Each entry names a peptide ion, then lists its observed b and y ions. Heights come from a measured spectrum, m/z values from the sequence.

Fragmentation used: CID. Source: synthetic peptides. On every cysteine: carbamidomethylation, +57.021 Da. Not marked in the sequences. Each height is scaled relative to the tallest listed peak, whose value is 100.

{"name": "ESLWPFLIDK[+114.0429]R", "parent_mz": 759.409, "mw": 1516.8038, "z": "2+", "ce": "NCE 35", "moz": [330.166,417.257,453.264,501.790,516.245,532.284,594.830,613.298,645.368,651.372,672.353,694.888,873.451,905.520,986.535,1002.573,1101.562,1188.652], "RelativeIntensity": [6,21,3,13,14,13,23,1,15,8,2,7,6,5,3,100,8,5], "label": ["b3","y2","y6++","y7++","b4","y3","y8++","b5","y4","y9++","b10++","y10++","b7","y6","b8","y7","b9","y8"]}

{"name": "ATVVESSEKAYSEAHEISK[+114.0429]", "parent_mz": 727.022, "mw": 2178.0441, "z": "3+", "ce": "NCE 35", "moz": [261.156,272.160,295.661,348.188,364.190,371.229,399.709,461.272,464.230,466.240,500.271,501.759,507.746,583.290,587.304,589.278,590.314,624.796,626.806,674.336,688.844,691.328,753.365,795.376,796.881,798.410,803.378,840.397,859.897,904.919,916.439,927.453,931.473,954.453,959.955,1002.510,1003.987,1014.485,1165.573,1177.548], "RelativeIntensity": [10,3,2,15,1,3,3,3,2,1,3,2,3,2,3,2,3,3,3,2,100,11,3,4,7,5,3,16,15,15,72,4,11,22,25,8,25,6,2,2], "label": ["y1","b3","y4++","y2","y5++","b4","y6++","y3","y7++","b9++","b5","b10++","y8++","b11++","b6","y9++","y4","y10++","b12++","b7","y11++","b13++","y12++","b15++","y13++","y6","b8","y14++","b16++","y15++","b17++","y7","b9","y16++","b18++","b10","y17++","y8","b11","y9"]}

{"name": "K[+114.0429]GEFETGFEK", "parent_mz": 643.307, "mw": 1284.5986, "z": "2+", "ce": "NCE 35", "moz": [276.155,300.167,423.224,429.209,480.245,522.238,570.254,576.278,581.293,705.320,710.336,806.368,857.404,863.389,986.447,1010.458,1043.468,1139.500], "RelativeIntensity": [10,26,9,46,39,1,1,26,90,48,45,23,100,11,52,27,41,30], "label": ["y2","b2","y3","b3","y4","y9++","b9++","b4","y5","b5","y6","b6","y7","b7","y8","b8","y9","b9"]}

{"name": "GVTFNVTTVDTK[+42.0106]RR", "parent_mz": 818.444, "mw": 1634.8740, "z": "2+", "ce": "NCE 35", "moz": [258.145,459.262,501.326,509.786,519.256,559.320,602.373,616.341,618.325,689.875,717.400,719.372,731.388,740.399,789.934,917.516,919.488,1018.564,1034.515,1117.632,1231.675,1461.770,1479.791], "RelativeIntensity": [2,2,6,5,3,7,100,4,8,9,7,5,2,11,3,3,6,5,9,1,2,12,7], "label": ["b3","y7++","y3","y8++","b5","y9++","y4","y10++","b6","y11++","y5","b7","b13++","y12++","y13++","y7","b9","y8","b10","y9","y10","b13","y12"]}

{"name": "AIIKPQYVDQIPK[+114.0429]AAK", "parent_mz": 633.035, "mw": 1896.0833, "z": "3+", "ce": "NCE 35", "moz": [185.128,213.657,218.150,262.184,289.187,298.213,314.692,326.213,371.235,407.745,426.307,435.264,457.279,492.777,514.792,523.360,531.325,542.311,578.822,623.843,628.378,651.419,683.890,687.872,736.399,741.462,800.446,804.959,814.482,840.478,856.988,869.520,875.996,913.551,984.547,1028.578,1083.616,1156.636,1269.720], "RelativeIntensity": [8,2,6,3,9,12,46,5,9,17,23,13,26,25,37,24,23,18,100,56,43,13,5,8,25,44,30,27,50,13,80,16,25,29,40,22,4,40,18], "label": ["b2","b4++","y2","b5++","y3","b3","y5++","b6++","y6++","b7++","b4","y7++","b8++","y8++","b9++","b5","y4","y9++","b10++","y10++","y5","b6","b12++","y11++","y12++","y6","y13++","b13++","b7","b14++","y14++","y7","b15++","b8","y8","b9","y9","b10","b11"]}